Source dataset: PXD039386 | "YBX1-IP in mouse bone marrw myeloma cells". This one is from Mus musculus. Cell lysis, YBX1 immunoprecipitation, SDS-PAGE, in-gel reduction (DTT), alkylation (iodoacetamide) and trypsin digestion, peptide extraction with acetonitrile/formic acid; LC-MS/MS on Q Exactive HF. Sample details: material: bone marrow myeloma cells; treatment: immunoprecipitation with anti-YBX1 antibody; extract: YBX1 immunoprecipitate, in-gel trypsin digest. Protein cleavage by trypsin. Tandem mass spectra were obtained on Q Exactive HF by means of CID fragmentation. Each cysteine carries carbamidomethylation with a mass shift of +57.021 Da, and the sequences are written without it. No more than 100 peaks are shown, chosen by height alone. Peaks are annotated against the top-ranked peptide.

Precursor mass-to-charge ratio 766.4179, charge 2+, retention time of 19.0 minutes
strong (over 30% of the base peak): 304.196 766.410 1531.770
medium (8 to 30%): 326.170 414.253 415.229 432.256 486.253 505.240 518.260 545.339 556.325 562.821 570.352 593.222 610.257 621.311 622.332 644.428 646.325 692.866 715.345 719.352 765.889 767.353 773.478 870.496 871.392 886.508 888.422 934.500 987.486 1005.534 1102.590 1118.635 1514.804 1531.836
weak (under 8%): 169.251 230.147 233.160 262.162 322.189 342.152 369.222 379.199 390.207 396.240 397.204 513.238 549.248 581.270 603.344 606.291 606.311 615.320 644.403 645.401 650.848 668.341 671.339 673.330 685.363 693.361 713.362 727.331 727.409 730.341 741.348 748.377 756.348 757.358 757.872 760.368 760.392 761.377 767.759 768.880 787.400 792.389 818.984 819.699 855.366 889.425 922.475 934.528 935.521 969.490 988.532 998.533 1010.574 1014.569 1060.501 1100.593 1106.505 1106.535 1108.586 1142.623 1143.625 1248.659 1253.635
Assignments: [(766.410, "prec++"), (432.256, "y3"), (545.339, "y4"), (886.508, "y7"), (987.486, "b8"), (518.260, "b4"), (415.229, "y3-NH3"), (871.392, "b7-NH3"), (646.325, "b5"), (888.422, "b7"), (562.821, "y9-H2O++"), (414.253, "y3-H2O"), (1253.635, "y10-H2O"), (889.425, "b7 isotope"), (1014.569, "y8"), (390.207, "b3"), (1100.593, "b9"), (644.403, "y5"), (1143.625, "y9 isotope"), (969.490, "b8-H2O"), (760.368, "b6"), (1142.623, "y9")]
Proposed sequence: FLEQQNQVLRT[Formyl]K 75% or FLEQQNQVLRTK[Formyl] 10%
Localization is not certain.
Source protein: Keratin, type II cytoskeletal 2 epidermal (Krt2, Q3TTY5); Protein's organism: Mus musculus